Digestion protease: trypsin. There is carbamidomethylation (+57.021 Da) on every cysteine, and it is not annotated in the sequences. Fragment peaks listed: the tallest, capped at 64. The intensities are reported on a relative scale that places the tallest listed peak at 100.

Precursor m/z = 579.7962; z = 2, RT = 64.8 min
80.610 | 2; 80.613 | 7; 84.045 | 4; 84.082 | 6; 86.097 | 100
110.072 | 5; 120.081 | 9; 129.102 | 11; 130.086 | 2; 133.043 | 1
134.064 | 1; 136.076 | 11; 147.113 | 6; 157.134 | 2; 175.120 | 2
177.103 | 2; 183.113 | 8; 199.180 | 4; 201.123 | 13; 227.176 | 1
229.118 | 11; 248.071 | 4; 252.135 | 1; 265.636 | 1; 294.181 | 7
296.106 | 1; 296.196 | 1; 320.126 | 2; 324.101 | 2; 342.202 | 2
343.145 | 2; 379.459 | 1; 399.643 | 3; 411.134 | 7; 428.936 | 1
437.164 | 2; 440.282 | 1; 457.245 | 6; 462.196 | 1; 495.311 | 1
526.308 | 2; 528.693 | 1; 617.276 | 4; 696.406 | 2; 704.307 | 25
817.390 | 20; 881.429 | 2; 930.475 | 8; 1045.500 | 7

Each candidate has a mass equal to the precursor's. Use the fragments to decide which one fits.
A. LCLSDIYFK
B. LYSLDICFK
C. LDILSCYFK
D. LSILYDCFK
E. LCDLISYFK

(C)
Counting the matched b and y ions gives 4 for A, 3 for B, 10 for C, 4 for D and 4 for E.

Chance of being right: 99%
Fragment assignments:
  84.08 Imm-K-NH3
  86.10 Imm-L/I
  120.08 Imm-F
  129.10 y1-H2O+
  130.09 y1-NH3+
  133.04 Imm-C(cam)
  136.08 Imm-Y
  147.11 y1+
  199.18 internal-IL-CO
  201.12 a2+
  227.18 internal-IL
  229.12 b2+
  248.07 internal-SC
  294.18 y2+
  296.11 internal-CY-CO
  324.10 internal-CY
  342.20 b3+
  411.13 internal-SCY
  457.25 y3+
  617.28 y4+
  704.31 y5+
  817.39 y6+
  930.48 y7+
  1045.50 y8+